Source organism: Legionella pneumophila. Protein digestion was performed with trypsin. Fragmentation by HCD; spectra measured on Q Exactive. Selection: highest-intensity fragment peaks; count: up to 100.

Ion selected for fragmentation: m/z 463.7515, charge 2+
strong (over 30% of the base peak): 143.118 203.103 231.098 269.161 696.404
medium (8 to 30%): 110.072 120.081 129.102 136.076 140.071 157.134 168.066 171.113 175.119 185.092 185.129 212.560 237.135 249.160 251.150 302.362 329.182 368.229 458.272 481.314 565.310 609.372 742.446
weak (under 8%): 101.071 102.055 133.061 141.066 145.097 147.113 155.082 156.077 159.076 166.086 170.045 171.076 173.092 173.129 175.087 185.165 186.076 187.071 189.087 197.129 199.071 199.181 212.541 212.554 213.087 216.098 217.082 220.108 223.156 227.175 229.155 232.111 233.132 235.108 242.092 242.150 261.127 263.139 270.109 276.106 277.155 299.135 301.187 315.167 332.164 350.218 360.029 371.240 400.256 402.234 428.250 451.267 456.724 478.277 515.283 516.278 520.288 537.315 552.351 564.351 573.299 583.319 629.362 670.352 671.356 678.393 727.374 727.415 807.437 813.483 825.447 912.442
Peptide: TESGAIVHL [99%]
Modifications: none
Calculated mass: 925.4869 Da
Mass error: +1.7 ppm
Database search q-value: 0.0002
Peptide ends: one end was not made by the enzyme
Order not fixed by the main ion series: H8-L9
Peak labels: 102.055 = immonium E, 110.072 = immonium H, 203.103 = a2+, 213.087 = b2-H2O+, 216.098 = int. SGA, 231.098 = b2+, 242.150 = int. GAI, 251.150 = y2-H2O+, 269.161 = y2+, 329.182 = int. SGAI, 350.218 = y3-H2O+, 368.229 = y3+, 481.314 = y4+, 552.351 = y5+, 609.372 = y6+, 678.393 = y7-H2O+, 696.404 = y7+, 807.437 = y8-H2O+, 825.447 = y8+